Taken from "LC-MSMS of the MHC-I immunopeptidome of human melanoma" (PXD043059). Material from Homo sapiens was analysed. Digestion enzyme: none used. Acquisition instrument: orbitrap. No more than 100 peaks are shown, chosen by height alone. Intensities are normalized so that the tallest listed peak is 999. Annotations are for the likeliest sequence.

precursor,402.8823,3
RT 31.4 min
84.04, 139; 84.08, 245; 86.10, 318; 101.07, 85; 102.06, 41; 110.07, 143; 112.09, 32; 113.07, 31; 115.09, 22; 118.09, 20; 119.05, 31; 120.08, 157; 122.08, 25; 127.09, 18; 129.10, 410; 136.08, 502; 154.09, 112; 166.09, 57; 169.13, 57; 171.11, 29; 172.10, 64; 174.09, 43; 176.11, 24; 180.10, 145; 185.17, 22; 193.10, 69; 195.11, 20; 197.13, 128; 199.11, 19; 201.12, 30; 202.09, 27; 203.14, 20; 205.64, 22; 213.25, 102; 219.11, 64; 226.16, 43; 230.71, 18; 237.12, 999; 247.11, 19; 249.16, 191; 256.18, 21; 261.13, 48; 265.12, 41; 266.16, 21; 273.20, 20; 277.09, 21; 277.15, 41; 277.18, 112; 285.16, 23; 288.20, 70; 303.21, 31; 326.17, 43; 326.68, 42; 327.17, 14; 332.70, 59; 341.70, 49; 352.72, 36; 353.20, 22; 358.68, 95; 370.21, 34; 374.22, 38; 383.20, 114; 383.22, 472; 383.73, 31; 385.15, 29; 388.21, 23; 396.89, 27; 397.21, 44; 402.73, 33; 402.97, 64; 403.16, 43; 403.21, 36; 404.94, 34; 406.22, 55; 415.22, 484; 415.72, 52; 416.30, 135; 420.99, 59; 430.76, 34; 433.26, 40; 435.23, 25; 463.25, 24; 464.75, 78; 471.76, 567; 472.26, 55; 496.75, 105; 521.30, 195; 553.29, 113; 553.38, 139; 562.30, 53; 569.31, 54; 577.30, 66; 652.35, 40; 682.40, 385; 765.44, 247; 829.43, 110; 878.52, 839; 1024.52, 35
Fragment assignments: a2 (237.12); y7-CH4SO (878.52); y7 2+ (471.76); imm. Y (136.08); y6 2+ (415.22); y6-CH4SO 2+ (383.22); y5 (682.40); imm. L/I (86.10); y6-CH4SO (765.44); imm. K-NH3 (84.08); y8-CH4SO 2+ (521.30); internal YL-CO (249.16); imm. H (110.07); imm. E-H2O (84.04); y3 (416.30); y8 2+ (553.29); y4 2+ (277.18); y6 (829.43); y2 (288.20); y5-H2O 2+ (332.70); y6-H2O 2+ (406.22); y7 2+ 13C (472.26); y6 2+ 13C (415.72); y5 2+ (341.70); internal LM(ox) (261.13); parent-NH3 3+ (397.21); b2 (265.12); imm. E (102.06); internal YL (277.15); imm. R-NH3 (112.09); y6-CH4SO 2+ 13C (383.73); y7-NH3 2+ (463.25); internal M(ox)E (277.09); internal HK (266.16); b2-H2O (247.11)
What it could be: {"TYLM(ox)EHKRL": "50%", "TYLM(ox)EHKRI": "50%"}
Leucine and isoleucine cannot be told apart here.